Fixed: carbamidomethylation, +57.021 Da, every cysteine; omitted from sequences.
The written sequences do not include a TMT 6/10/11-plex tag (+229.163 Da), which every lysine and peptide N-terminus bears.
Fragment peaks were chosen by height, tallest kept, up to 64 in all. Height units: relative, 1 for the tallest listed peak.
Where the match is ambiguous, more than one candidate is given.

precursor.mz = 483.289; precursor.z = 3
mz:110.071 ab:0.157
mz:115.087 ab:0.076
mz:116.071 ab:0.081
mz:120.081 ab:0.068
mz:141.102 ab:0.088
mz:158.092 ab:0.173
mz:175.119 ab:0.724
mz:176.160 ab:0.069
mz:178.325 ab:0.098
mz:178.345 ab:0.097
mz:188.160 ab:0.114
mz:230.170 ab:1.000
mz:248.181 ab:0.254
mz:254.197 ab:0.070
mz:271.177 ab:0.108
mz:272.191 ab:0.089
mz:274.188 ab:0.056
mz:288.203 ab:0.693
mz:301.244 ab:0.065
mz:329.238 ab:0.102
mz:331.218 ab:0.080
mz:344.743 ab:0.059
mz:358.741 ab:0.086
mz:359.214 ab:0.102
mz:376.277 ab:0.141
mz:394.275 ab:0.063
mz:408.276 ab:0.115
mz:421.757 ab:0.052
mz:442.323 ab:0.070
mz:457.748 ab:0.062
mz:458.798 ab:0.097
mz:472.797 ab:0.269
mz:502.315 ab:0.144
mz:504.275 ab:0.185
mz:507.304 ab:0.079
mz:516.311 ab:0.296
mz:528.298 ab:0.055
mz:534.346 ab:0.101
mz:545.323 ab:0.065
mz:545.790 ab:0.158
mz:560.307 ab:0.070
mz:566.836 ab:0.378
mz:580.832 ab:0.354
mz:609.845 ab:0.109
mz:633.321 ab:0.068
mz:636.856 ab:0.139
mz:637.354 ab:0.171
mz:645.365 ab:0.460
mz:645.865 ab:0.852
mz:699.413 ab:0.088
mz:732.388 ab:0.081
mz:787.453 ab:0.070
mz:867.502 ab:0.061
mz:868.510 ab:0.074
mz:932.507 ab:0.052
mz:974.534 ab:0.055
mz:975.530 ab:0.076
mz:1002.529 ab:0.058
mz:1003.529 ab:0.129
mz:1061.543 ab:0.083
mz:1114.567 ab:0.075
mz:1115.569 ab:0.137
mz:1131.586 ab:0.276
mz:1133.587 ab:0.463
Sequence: EKVESELR (firm)
Modifications: only the fixed ones; Calculated mass: 1446.8448 Da; Matched intensity: 41%; Species: Homo sapiens; Measured neutral mass: 1446.845 Da; Order not fixed by the main ion series: none
Matched peaks: 175.119 -> y1, 288.203 -> y2, 504.275 -> y4, 633.321 -> y5, 732.388 -> y6, 545.323 -> y7++, 359.214 -> b1, 358.741 -> b2++, 408.276 -> b3++, 472.797 -> b4++, 516.311 -> b5++, 580.832 -> b6++, 158.092 -> y1-NH3, 271.177 -> y2-NH3, 507.304 -> b5-H2O++, 331.218 -> a1, 230.170 -> tag ion

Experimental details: The origin of the sample is Homo sapiens. Digestion: trypsin. The mass spectrometer used was TripleTOF 5600, with HCD as the fragmentation method.